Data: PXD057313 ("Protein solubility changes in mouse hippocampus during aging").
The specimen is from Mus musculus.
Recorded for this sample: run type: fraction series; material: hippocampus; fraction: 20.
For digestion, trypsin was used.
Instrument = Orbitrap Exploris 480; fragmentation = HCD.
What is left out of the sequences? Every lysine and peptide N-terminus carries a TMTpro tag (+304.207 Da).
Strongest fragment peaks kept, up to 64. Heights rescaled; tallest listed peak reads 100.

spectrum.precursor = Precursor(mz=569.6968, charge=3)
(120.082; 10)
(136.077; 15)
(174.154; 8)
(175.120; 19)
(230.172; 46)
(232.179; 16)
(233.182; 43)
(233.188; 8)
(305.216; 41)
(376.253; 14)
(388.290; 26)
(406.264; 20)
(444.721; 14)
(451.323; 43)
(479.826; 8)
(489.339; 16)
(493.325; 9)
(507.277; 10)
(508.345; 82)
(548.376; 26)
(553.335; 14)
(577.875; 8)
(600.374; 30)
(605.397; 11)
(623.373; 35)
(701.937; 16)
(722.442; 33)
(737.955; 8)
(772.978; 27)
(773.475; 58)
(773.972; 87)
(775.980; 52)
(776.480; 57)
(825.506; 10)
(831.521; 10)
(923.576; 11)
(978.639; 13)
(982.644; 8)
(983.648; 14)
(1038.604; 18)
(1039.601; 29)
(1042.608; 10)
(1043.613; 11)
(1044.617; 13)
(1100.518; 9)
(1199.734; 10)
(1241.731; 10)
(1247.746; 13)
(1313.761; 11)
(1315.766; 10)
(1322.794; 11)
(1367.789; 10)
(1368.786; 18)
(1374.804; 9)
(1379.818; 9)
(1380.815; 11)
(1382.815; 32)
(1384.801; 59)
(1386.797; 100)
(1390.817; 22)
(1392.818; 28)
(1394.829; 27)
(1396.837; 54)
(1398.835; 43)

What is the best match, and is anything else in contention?
TFKVDGK (near certain)

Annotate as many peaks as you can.
120.082: Imm-F
305.216: tag ion
406.264: b1
451.323: y1
493.325: b3(2+)
508.345: y2
553.335: b2
577.875: y5(2+)
600.374: b5(2+)
623.373: y3
722.442: y4
1199.734: b5

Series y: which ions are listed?
y1, y2, y3, y4 and y5.